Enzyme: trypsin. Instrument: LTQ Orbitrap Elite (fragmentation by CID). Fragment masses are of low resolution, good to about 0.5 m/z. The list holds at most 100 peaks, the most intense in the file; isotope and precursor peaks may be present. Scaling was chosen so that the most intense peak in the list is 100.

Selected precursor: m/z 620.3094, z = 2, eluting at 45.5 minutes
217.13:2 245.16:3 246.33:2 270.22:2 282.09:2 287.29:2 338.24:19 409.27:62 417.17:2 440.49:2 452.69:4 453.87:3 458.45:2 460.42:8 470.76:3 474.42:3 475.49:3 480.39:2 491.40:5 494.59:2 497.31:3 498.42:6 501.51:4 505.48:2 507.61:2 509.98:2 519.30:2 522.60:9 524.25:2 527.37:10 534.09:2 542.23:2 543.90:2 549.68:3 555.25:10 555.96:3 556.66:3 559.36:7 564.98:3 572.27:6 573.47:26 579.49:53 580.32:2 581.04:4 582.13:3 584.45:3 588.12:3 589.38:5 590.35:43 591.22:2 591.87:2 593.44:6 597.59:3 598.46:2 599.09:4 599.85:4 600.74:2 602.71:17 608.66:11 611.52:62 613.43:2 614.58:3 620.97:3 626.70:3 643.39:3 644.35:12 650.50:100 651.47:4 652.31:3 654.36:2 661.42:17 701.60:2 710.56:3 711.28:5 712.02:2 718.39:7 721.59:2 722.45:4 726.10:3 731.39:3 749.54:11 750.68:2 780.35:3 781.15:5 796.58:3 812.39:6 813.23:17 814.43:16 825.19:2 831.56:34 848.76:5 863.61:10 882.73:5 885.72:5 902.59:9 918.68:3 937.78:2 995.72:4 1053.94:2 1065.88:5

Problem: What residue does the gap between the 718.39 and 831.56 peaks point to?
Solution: Measured gap 113.17 versus residue mass 113.08: a match to leucine or isoleucine (L/I).

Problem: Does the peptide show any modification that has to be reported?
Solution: Yes. Modification list: oxidation to kynurenine on W3.

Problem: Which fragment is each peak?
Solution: y2 = 338.24, y3 = 409.27, y4 = 522.60, y5 = 579.49, y6 = 650.50, y7 = 749.54, y8 = 863.61, y9++ = 527.37, b4 = 491.40, b5 = 590.35, b6 = 661.42, b7 = 718.39, b8 = 831.56, b9 = 902.59, b5-H2O = 572.27, b5-NH3 = 573.47, b6-H2O = 643.39, b6-NH3 = 644.35, precursor-H2O++ = 611.52, y5 13C = 580.32, b5 13C = 591.22, y6 13C = 651.47, y7 13C = 750.68

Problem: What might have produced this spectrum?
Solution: GEW(kyn)NVAGIAYR, good

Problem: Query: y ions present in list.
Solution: y2, y3, y4, y5, y6, y7, y8 and y9.